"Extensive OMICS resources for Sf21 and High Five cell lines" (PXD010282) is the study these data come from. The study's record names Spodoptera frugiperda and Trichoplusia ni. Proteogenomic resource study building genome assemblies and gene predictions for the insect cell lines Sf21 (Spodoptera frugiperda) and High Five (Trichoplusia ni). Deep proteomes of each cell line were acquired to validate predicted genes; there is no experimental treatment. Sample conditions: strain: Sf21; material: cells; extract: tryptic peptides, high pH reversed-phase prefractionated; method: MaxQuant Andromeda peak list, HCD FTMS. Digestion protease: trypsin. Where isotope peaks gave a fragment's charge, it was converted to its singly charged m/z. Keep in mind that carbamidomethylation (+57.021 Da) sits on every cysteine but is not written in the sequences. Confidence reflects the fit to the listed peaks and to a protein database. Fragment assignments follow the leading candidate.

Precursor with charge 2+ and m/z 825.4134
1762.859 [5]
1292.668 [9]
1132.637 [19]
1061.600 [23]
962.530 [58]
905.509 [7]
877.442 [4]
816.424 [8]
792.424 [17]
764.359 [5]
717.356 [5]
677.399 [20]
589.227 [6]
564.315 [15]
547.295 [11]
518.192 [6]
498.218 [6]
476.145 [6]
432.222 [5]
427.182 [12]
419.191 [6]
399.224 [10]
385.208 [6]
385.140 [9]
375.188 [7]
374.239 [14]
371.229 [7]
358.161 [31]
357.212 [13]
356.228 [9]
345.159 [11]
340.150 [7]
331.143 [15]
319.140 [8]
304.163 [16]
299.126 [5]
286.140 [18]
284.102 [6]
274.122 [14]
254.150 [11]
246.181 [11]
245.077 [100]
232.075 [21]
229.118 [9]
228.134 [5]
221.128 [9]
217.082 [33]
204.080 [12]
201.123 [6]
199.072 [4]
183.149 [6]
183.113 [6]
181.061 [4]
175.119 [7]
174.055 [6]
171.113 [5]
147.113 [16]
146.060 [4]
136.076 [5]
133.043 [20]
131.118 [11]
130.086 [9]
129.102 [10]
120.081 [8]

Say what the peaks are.
y1-H2O 129.10; y1-NH3 130.09; imm C(cam) 133.04; y1 147.11; internal AV 171.11; internal LD-CO 201.12; internal CA-CO 204.08; a2 217.08; internal QV 228.13; internal LD 229.12; internal CA 232.08; b2 245.08; y2 246.18; internal LC 274.12; internal GLD 286.14; internal W(+3.99)Q 319.14; internal CAV 331.14; b3-H2O 340.15; internal LCA 345.16; y3-H2O 356.23; y3-NH3 357.21; b3 358.16; y3 374.24; internal VGLD 385.21; internal GLDL 399.22; internal DLW(+3.99) 419.19; internal LW(+3.99)Q 432.22; b4 518.19; y4 564.32; b5 589.23; y5 677.40; y6 792.42; y7 905.51; y8 962.53; y9 1061.60; y10 1132.64; y11 1292.67

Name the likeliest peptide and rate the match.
{"DELCAVGLDLW(+3.99)QVK": "90%"}

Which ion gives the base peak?
The ion b2 gives the peak at m/z 245.077; it corresponds to the first 2 residues (DE), charge 1+.